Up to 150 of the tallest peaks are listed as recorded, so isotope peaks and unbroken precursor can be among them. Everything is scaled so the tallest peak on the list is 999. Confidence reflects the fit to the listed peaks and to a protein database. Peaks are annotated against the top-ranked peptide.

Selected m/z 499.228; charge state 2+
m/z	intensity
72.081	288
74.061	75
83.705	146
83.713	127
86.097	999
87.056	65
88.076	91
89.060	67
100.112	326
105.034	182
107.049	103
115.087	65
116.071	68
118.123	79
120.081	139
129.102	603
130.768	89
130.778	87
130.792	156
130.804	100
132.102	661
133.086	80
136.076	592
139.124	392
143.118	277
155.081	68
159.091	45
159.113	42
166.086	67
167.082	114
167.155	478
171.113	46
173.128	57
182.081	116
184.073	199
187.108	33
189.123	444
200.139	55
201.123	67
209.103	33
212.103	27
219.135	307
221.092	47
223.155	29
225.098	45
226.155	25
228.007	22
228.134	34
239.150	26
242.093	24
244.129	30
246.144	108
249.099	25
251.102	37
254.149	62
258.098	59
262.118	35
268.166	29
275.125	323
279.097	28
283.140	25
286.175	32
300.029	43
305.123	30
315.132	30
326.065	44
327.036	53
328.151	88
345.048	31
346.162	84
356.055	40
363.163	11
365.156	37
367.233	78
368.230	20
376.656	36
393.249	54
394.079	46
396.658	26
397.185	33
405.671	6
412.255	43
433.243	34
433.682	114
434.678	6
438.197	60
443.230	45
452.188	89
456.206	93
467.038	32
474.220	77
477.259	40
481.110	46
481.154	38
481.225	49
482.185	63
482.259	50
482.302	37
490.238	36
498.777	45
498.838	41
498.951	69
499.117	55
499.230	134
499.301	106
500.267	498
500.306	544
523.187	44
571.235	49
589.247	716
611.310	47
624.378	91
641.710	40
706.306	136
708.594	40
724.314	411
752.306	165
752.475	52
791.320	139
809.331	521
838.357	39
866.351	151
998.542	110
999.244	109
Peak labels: 86.097 immonium L/I, 132.102 y1, 136.076 immonium Y, 171.113 y2-H2O, 189.123 y2, 209.103 int(HA), 221.092 int(YG), 228.134 y3-H2O, 246.144 y3, 251.102 int(DY-CO), 275.125 b2, 279.097 int(DY), 315.132 int(AQD), 328.151 b3-H2O, 346.162 b3, 376.656 b6^2, 396.658 b7-NH3^2, 433.682 b8^2, 452.188 int(HAQD), 456.206 b4-H2O, 474.220 b4, 499.230 parent^2, 571.235 b5-H2O, 589.247 b5, 706.306 y7-NH3, 724.314 a6, 752.306 b6, 791.320 b7-H2O, 809.331 b7, 838.357 a8, 866.351 b8
ID: HHAQDYGGL
How sure: 99%
Modified residues: none | Elemental formula: C43H60N14O14 | Monoisotopic mass: 996.4413 Da | Explained intensity: 42% | Backbone bonds with an ion: 7 of 8 | Protein match: Coatomer subunit beta' (COPB2, P35606) | Position in protein: 691-699 | Taxon: Homo sapiens | Observed mass: 996.441 Da | Stretches of unproven order: none

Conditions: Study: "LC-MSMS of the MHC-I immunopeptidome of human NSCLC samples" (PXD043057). Biological source: Homo sapiens. The sample: material: lung tumor tissue; clinical group: non-small cell lung carcinoma; extract: MHC class I immunoprecipitation (W6/32), eluted peptides. Digestion enzyme: none used. Instrument: orbitrap.